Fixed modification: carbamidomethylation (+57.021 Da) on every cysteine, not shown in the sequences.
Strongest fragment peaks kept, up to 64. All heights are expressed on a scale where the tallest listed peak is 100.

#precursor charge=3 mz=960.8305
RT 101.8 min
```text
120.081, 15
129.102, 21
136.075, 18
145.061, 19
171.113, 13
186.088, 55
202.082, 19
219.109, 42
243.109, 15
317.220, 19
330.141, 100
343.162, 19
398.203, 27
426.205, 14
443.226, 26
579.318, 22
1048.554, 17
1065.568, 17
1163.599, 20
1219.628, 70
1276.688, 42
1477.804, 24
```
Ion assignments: 120.081 imm(F) | 129.102 y1-H2O+ | 136.075 imm(Y) | 145.061 b2+ | 171.113 internal LG | 186.088 internal GQ | 202.082 b3+ | 243.109 internal GGQ | 317.220 y3+ | 330.141 b4+ | 343.162 internal DQV | 443.226 b5+ | 579.318 y5+ | 1048.554 y18++ | 1163.599 y10+ | 1219.628 y22++ | 1276.688 y11+
Top candidate: SGGQLGGDLLNTYQSLLNKDQVFDLGK 90%
Molecular formula: C126H202N34O43
Backbone bonds with an ion: 9 of 26
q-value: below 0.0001
Protein match: Diacylglycerol kinase (LOC101257014, A0A3Q7ICL0)
Location: 51-77
Taxon: Solanum lycopersicum
Neutral mass: 2879.470 Da
Order taken from the database: S1-G2, G6-L9, L10-L16, N18-V22, F23-D24, L25-K27

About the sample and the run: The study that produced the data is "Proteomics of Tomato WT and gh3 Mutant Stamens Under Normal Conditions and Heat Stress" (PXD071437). Source organism: Solanum lycopersicum. The sample: strain: Micro-Tom; material: stamens from 10 mm floral buds. Proteolysis: trypsin. Analysis was carried out on Q Exactive.